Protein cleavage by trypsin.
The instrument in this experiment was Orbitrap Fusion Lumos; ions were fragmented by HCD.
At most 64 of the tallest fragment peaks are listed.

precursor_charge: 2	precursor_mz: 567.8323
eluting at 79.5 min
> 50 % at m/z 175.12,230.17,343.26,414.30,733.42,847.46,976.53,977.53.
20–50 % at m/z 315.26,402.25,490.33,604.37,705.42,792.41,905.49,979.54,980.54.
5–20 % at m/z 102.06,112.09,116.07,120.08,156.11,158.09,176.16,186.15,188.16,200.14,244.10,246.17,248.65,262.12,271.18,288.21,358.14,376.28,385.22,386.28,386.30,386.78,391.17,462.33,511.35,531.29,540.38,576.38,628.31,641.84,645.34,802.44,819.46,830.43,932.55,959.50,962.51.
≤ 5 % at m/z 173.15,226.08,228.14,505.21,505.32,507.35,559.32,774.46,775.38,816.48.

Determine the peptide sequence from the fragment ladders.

The 2+ precursor ion, m/z 567.8323, has neutral mass 1133.650 Da.

y ladder as read from the C-terminus, with water plus a proton (19.018) as the base:
y1 175.12: +156.10 = R
y2 288.21: +113.09 = L/I
y3 402.25: +114.04 = N
y4 531.29: +129.04 = E
y5 645.34: +114.05 = N
y6 792.41: +147.07 = F
The last y ion falls 342.25 short of MH+, which corresponds to L/I with the terminal +229.16

b ions read from the N-terminal end; the starting point is a proton (1.007):
b1 343.26: +342.25 = L/I with the terminal +229.16
b2 490.33: +147.07 = F
b3 604.37: +114.04 = N
b4 733.42: +129.05 = E
b5 847.46: +114.04 = N
Beyond the last b ion, up to the whole peptide (MH+, less water): 269.19 = possibly L/I + R (order not shown)

It matches [+229.1629]-LFNENLR, which is 1133.640 Da by calculation. Note that the steps do not separate L from I.

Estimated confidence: 0.99
Matched peaks: {"immonium E": 102.06, "immonium R-NH3": 112.09, "immonium F": 120.08, "y1-NH3": 158.09, "y1": 175.12, "internal NL-CO": 200.14, "internal NE-H2O": 226.08, "internal NL": 228.14, "whole tag": 230.17, "internal NE": 244.10, "internal FN": 262.12, "y2-NH3": 271.18, "y2": 288.21, "a1": 315.26, "b1": 343.26, "internal NEN": 358.14, "y3-NH3": 385.22, "internal FNE": 391.17, "y3": 402.25, "a2": 462.33, "b2": 490.33, "internal FNEN": 505.21, "y4": 531.29, "precursor-NH3²⁺": 559.32, "a3": 576.38, "b3": 604.37, "y5-NH3": 628.31, "y5": 645.34, "a4": 705.42, "b4": 733.42, "y6-NH3": 775.38, "y6": 792.41, "a5": 819.46, "b5-NH3": 830.43, "b5": 847.46}